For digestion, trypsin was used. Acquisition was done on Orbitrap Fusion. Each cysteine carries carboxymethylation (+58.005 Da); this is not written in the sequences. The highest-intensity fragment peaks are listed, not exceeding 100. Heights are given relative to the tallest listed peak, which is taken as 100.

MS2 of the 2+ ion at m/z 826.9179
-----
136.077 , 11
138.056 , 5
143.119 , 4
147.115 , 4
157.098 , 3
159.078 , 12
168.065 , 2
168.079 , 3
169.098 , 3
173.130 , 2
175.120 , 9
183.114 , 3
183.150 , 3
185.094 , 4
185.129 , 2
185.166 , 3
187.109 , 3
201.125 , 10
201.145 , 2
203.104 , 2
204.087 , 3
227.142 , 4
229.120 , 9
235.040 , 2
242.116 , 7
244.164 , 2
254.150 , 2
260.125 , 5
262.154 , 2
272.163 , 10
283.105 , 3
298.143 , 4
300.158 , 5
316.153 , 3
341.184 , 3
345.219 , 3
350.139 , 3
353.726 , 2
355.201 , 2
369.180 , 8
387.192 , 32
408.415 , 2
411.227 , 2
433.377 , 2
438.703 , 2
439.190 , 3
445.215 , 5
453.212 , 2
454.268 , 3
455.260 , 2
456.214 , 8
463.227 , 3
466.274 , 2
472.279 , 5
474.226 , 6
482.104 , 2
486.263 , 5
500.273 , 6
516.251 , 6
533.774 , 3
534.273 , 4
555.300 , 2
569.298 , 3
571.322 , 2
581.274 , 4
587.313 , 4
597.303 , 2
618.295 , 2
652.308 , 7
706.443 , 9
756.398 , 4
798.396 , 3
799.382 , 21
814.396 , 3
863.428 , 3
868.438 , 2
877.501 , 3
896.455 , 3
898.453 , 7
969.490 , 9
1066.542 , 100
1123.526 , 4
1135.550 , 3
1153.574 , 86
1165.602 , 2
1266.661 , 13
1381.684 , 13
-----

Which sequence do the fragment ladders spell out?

The precursor, m/z 826.9179 with charge state 2+, has neutral mass 1651.821 Da.

The y-ion series, read from the C-terminus, with a start of 19.018 (water plus a proton):
y1 175.120: +156.102 = R
y 581.274: +406.154 = an unresolved gap
y 652.308: +71.034 = A
y 799.382: +147.074 = F
y 898.453: +99.071 = V
y 969.490: +71.037 = A
y 1066.542: +97.052 = P
y 1153.574: +87.032 = S
y 1266.661: +113.087 = L/I
y 1381.684: +115.023 = D
Gap between the last y ion and the whole peptide (MH+): 271.14 = a gap that fits D + R (order open)

The b-ion series, read from the N-terminus, with a start of 1.007 (one proton):
b2 159.078: +158.071 = a gap that fits A + S, or G + T (order open)
b3 272.163: +113.085 = L/I
b4 387.192: +115.029 = D
b5 500.273: +113.081 = L/I
b6 587.313: +87.040 = S

Sequence with mass gaps: [158.071]LDLSPAVFA[406.154]R. Leu and Ile weigh the same, so both are written L.

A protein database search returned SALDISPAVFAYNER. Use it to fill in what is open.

Gap 158.071 -> SA (158.069)
Gap 406.154 -> YNE (406.149)
Total: 1651.821 Da calculated, 1651.821 Da from the precursor.

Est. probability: 0.99
Peak annotations:
ion	m/z
Y immonium	136.077
internal SP-CO	157.098
b2	159.078
internal PA	169.098
internal IS-CO	173.130
y1	175.120
internal IS-H2O	183.114
internal SP	185.094
internal AL	185.129
internal IS	201.125
internal LD	229.120
b3-H2O	254.150
b3	272.163
internal DIS-H2O	298.143
internal ALD	300.158
internal DIS	316.153
internal SPAV	355.201
b4-H2O	369.180
b4	387.192
a5	472.279
b5	500.273
y9 2+	533.774
y9 2+ M+1	534.273
b6-H2O	569.298
y4	581.274
b6	587.313
y5	652.308
y6	799.382
y7	898.453
y8	969.490
y9	1066.542
y10	1153.574
y11	1266.661
y12	1381.684